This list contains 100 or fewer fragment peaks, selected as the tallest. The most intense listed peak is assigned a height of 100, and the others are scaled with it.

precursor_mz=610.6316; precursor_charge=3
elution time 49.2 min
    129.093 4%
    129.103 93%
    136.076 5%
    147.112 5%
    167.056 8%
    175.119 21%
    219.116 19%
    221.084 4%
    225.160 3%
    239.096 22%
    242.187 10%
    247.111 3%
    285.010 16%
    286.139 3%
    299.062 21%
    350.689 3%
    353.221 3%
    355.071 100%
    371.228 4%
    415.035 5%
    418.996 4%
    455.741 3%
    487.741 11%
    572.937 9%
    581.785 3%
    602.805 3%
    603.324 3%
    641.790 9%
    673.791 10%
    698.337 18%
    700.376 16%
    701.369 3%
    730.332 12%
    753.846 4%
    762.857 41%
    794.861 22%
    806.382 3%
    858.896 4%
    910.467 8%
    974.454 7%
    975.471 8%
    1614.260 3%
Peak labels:
y1 +R 175.119
y5 603.324
y6 +P 700.376
y6++ 350.689
y11++ 673.791
y12++ +I 730.332
y13++ +E 794.861
y14++ +K 858.896
y14+++ 572.937
b2 +LK 242.187
b3 +E 371.228
y11-CH4SO++ 641.790
y12-CH4SO++ 698.337
y13-CH4SO++ 762.857
b2-NH3 225.160
b3-H2O 353.221
immonium Y 136.076
Best candidate: LKEIYENM[Oxidation]APGENKR, carrying a sodium ion in place of a proton (+21.982 Da) at an undetermined site
Est. probability: 0.90
From protein: 26S proteasome non-ATPase regulatory subunit 2 (PSMD2, Q13200) | Position in protein: 106-120 | Taxon: Homo sapiens

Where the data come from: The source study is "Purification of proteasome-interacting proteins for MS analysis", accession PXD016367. The origin of the sample is Homo sapiens. Enzyme used for proteolysis: trypsin. The measurements used Q Exactive as the mass spectrometer and HCD for fragmentation.